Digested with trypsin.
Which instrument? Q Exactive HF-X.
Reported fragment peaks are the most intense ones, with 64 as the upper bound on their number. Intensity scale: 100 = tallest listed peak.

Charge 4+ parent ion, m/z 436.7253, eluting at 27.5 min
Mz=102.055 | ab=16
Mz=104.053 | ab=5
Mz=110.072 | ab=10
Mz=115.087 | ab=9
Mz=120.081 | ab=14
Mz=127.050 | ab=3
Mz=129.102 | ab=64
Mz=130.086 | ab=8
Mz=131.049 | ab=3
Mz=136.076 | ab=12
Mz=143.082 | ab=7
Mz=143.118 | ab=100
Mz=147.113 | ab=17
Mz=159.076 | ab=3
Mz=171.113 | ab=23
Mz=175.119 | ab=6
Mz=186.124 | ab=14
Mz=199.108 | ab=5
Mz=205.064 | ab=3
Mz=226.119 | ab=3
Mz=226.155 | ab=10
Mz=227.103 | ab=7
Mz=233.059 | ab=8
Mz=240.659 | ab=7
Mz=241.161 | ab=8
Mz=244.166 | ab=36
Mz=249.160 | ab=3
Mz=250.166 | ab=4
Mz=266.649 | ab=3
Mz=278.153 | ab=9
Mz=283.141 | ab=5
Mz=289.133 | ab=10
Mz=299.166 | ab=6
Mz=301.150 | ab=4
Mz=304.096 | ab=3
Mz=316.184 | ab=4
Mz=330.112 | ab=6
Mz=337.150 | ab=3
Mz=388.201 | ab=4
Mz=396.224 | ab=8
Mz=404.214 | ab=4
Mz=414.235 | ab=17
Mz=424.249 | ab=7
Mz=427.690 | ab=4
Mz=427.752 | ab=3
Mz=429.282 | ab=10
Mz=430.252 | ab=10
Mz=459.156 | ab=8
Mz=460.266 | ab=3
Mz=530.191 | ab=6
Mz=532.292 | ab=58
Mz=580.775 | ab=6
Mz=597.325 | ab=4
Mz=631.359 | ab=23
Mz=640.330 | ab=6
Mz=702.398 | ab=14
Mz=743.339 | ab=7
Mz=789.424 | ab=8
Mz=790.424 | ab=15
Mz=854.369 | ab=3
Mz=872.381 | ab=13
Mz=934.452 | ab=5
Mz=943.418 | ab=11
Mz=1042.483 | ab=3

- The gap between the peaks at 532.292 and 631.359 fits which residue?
  The step is 99.067; valine (V) has residue mass 99.068 and matches it.

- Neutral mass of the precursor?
  With 1.00728 as the proton mass, (m/z − 1.00728) × 4 = 1742.872 Da.

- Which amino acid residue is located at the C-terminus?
  K, that is, lysine.

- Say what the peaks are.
  y1 +K = 147.11 | y2 +P = 244.17 | y4 +GK = 429.28 | y5 +C = 532.29 | y5(2+) = 266.65 | y6 +V = 631.36 | y6(2+) = 316.18 | y7 +A = 702.40 | y9 +CE = 934.45 | y11(2+) +PE = 580.78 | b2 +AV = 171.11 | b10 = 1042.48 | y1-H2O = 129.10 | y1-NH3 = 130.09 | y2-H2O = 226.16 | a2 = 143.12 | internal-GK = 186.12 | internal-PE-CO = 199.11 | internal-EC-CO = 205.06 | internal-PE = 227.10 | internal-EC = 233.06 | internal-CGK = 289.13 | internal-GDK = 301.15 | internal-CEA = 304.10 | internal-PEC = 330.11 | internal-VCGK = 388.20 | internal-GDKL = 414.24 | internal-PECE = 459.16 | internal-PECEA = 530.19 | immonium E = 102.06

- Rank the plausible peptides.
  AVGDKLPECEAVCGKPK, 99%

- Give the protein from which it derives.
  Haptoglobin (HP, P00738, Homo sapiens), residues 137 to 153 (not unique: other genes encoding it, 1).

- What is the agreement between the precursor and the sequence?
  Theory gives m/z 436.7247; the error is then +1.5 ppm.

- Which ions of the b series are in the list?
  b2 and b10.

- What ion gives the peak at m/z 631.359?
  At m/z 631.359: y6, corresponding to the last 6 residues (VCGKPK), charge 1+.